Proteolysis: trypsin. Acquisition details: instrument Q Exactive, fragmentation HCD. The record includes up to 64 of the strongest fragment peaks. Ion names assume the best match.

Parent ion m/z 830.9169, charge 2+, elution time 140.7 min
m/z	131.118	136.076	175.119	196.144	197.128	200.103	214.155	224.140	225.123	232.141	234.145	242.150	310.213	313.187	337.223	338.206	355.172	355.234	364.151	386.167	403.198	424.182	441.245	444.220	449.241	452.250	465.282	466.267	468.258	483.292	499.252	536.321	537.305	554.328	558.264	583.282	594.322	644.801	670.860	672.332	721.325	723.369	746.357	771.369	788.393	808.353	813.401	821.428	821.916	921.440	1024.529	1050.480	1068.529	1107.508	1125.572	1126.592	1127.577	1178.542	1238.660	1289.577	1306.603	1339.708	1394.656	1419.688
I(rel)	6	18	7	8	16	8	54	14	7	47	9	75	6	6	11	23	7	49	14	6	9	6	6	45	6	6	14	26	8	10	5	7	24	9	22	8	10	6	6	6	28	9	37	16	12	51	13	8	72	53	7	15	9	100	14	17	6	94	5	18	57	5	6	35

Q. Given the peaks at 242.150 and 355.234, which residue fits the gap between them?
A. gap=113.084; residue=leucine or isoleucine (L/I); residue mass=113.084

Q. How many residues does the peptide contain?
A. The peptide has 15 residues.

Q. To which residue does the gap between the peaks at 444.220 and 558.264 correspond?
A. With a residue mass of 114.043, asparagine (N) matches the gap of 114.044.

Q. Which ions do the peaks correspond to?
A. y1 (175.119), y2 (232.141), y4 (444.220), y5 (558.264), y6 (721.325), y7 (808.353), y8 (921.440), y9 (1050.480), y10 (1107.508), y11 (1178.542), y12 (1306.603), y13 (1419.688), b2 (242.150), b3 (355.234), b4 (483.292), b5 (554.328), y12-NH3 (1289.577), y12-H2O²⁺ (644.801), b2-H2O (224.140), b2-NH3 (225.123), b3-H2O (337.223), b3-NH3 (338.206), b4-H2O (465.282), b4-NH3 (466.267), b5-H2O (536.321), b5-NH3 (537.305), b6-NH3 (594.322), b7-NH3 (723.369), a2 (214.155), precursor-H2O²⁺ (821.916), int. QA (200.103), int. LQA (313.187), int. QAGE (386.167), Imm-Y (136.076)

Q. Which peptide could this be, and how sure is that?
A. QLLQAGELSYNPDGR (prob. 99%)

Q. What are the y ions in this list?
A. y1, y2, y4, y5, y6, y7, y8, y9, y10, y11, y12 and y13.

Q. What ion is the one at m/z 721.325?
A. The annotation at m/z 721.325 is y6, which stands for the last 6 residues (YNPDGR), charge 1+.

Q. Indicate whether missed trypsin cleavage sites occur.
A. Missed sites: 0.

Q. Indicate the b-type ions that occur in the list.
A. b2, b3, b4 and b5.